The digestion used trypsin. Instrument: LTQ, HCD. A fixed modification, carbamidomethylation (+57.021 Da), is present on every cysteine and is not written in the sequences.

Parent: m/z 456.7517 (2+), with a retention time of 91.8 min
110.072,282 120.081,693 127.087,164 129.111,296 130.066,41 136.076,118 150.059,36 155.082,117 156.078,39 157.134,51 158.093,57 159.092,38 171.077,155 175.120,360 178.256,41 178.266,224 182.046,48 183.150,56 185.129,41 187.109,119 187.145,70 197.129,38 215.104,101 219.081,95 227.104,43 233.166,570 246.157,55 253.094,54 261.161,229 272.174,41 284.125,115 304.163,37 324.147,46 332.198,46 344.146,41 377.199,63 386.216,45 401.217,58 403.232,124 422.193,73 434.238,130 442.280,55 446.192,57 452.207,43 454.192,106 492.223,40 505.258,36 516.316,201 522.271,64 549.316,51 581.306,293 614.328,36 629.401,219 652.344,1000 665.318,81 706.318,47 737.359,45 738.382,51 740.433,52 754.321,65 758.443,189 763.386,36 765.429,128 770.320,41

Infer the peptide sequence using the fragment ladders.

Precursor m/z 456.7517, charge 2+, neutral mass 911.489 Da.

y series (read from the C-terminus; start 19.018, water plus a proton):
y1 175.120: +156.102 = R
y2 246.157: +71.037 = A
y4 434.238: +188.081 = a gap consistent with G + M, or S + T
y5 581.306: +147.068 = F
y6 652.344: +71.038 = A
y7 765.429: +113.085 = L/I
Intact peptide (MH+) less the final y ion: 147.07 = F

Beginning at a proton (1.007), read the b ions from the N-terminus:
b2 261.161: +260.154 = a gap consistent with F + L/I
b3 332.198: +71.037 = A
b? 738.382: +406.184 = an unresolved gap
From the end of the b ladder to the whole peptide (MH+, less water): 156.10 = R

What the steps support is FLAF[188.081 Da]AR; they leave the rest open. Read L as L or I.

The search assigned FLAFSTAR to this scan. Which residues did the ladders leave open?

Gap 188.081 -> ST (188.080)
Whole peptide: calculated 911.487 Da, measured 911.489.

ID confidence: 0.99
Annotation: 175.120 [y1], 246.157 [y2], 434.238 [y4], 581.306 [y5], 652.344 [y6], 765.429 [y7], 261.161 [b2], 332.198 [b3], 738.382 [b7], 158.093 [y1-NH3], 233.166 [a2], 157.134 [int LA-CO], 185.129 [int LA], 120.081 [immonium F]